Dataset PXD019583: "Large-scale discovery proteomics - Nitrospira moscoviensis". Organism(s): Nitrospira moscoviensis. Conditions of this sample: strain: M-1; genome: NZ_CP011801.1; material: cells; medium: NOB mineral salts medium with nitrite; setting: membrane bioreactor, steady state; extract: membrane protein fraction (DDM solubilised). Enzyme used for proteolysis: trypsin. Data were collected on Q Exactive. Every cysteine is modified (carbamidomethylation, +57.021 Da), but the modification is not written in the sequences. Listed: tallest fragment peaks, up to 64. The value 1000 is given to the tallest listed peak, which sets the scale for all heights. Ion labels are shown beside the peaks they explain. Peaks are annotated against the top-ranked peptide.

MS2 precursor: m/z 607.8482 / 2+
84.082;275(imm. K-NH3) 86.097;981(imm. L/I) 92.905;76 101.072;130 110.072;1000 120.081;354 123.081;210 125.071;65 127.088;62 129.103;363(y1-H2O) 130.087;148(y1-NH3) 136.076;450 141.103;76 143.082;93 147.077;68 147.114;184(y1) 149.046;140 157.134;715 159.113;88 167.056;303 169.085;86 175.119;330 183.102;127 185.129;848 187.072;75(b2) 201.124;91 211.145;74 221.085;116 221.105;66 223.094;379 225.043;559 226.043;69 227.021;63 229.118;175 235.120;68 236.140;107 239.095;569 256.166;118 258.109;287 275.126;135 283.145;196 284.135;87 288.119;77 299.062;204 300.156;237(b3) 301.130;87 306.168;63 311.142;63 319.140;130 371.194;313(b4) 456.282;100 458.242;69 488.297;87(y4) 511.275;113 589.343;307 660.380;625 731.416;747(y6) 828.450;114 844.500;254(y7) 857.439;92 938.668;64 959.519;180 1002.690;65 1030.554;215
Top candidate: GELALKDARNK, 99%
Formula: C51H91N17O17; Calculated mass: 1213.6779 Da; Precursor mass error: +3.3 ppm; Explained intensity: 25%; Bond coverage: 6 of 10; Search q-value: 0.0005; From protein: Keratin, type II cytoskeletal 5 (KRT5, P13647); Residues: 421-431; Species: Homo sapiens; Neutral mass: 1213.682 Da; Order not shown by the fragments: G1-E2, K6-D7, A8-N10